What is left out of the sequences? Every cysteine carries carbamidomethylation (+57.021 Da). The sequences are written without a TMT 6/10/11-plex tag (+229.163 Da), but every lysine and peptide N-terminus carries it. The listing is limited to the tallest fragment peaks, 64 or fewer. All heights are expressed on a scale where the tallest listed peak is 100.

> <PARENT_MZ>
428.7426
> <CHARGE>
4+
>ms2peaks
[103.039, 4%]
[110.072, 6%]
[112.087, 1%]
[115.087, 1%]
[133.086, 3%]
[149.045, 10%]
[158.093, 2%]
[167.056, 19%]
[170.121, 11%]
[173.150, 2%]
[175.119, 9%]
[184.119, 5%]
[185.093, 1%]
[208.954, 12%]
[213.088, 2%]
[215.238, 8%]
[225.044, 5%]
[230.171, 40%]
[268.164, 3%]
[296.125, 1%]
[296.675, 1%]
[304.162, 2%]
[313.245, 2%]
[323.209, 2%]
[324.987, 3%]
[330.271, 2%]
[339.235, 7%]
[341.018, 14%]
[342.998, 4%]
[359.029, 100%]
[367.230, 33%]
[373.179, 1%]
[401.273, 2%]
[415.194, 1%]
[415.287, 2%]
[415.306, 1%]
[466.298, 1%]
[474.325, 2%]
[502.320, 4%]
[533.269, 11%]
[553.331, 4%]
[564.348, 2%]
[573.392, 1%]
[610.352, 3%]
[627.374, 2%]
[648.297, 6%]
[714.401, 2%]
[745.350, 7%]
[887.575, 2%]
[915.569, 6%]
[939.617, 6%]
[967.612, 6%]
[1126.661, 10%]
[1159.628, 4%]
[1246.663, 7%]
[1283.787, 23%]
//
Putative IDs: {"HVSGKPDTQER": "99%"}
PTMs: only the fixed ones
Molecular formula: C67[13C]8H124N20[15N]2O23
Error: -0.3 ppm
Explained intensity: 40%
Protein match: GON-4-like protein (GON4L, Q3T8J9)
Protein positions: 2066-2076
Observed mass: 1710.941 Da
Residues whose order the peaks leave open: T8-Q9
Ion assignments:
  110.072 imm. H
  112.087 imm. R-NH3
  158.093 y1-NH3
  175.119 y1
  184.119 b1++
  230.171 whole tag
  268.164 b3-H2O++
  296.675 b4-H2O++
  304.162 y2
  323.209 b5+++
  339.235 a1
  367.230 b1
  373.179 y6++
  415.194 y3-NH3
  466.298 b2
  502.320 internal-SGK
  533.269 y4
  553.331 b3
  610.352 b4
  648.297 y5
  745.350 y6
  939.617 a5
  967.612 b5
  1159.628 y8
  1246.663 y9

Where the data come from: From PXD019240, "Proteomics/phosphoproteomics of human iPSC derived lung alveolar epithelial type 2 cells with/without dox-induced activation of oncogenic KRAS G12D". Sample source (organism): Homo sapiens. Peptides were produced with trypsin as the protease. The instrument used was Q Exactive HF-X. Where isotope peaks gave a fragment's charge, it was converted to its singly charged m/z.